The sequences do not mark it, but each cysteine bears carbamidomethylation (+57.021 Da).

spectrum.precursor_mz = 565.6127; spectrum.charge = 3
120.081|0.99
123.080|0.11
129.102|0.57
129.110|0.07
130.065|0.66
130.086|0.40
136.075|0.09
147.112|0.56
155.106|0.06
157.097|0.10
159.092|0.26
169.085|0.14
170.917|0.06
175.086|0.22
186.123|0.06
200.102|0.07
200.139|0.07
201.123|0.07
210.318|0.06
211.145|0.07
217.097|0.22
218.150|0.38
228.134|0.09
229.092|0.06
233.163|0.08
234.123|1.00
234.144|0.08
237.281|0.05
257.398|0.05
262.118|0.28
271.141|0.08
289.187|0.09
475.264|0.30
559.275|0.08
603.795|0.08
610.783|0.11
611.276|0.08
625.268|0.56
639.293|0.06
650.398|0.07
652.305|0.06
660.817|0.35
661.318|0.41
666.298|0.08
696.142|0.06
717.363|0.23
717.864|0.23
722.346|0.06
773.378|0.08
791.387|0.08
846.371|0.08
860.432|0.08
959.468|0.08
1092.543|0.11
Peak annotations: no ion series assigned
Suggested sequence: unknown

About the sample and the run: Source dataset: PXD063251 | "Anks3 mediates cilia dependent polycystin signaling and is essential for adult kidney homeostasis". Organism: Mus musculus. Recorded for this sample: strain: Pkd1 flox/flox; Pax8rtTA; TetOCre; material: primary kidney cell culture; extract: anti-Anks3 immunoprecipitate, 75 kDa gel band. Enzyme used for proteolysis: trypsin. Data were collected on Q Exactive Plus.